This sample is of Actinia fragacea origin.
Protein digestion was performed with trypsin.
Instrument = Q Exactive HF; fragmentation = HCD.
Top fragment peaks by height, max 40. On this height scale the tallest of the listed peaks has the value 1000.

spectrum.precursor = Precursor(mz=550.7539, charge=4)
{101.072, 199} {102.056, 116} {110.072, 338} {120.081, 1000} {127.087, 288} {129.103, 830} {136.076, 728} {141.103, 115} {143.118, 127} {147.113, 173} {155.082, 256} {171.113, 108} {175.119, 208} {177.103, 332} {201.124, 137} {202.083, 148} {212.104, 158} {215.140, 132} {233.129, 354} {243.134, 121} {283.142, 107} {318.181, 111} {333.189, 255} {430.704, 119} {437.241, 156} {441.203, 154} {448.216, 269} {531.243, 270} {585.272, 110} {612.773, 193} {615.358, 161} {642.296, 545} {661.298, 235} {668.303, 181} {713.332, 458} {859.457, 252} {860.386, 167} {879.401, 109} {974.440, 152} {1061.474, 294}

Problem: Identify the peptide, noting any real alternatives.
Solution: GKDFYGPGGPYSNFAGHDASR (0.99)

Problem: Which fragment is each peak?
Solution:
110.072,H immonium
120.081,F immonium
127.087,int. GP-CO
136.076,Y immonium
155.082,int. GP
175.119,y1
202.083,int. SN
212.104,int. GPG
283.142,b3-H2O
333.189,y3
430.704,y8^2
441.203,y12^3
448.216,b4
531.243,y10^2
585.272,y5
612.773,y11^2
642.296,y6
661.298,y12^2
668.303,b6
713.332,y7
879.401,b9
974.440,y9
1061.474,y10

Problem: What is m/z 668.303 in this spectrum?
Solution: m/z 668.303, ion b6, the first 6 residues (GKDFYG), charge 1+.

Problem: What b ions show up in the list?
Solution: b4, b6 and b9.

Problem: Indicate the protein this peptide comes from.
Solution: Membrane-associated progesterone receptor component 1-like (LOC116289584, A0A6P8HII7, Actinia tenebrosa), residues 91 to 111.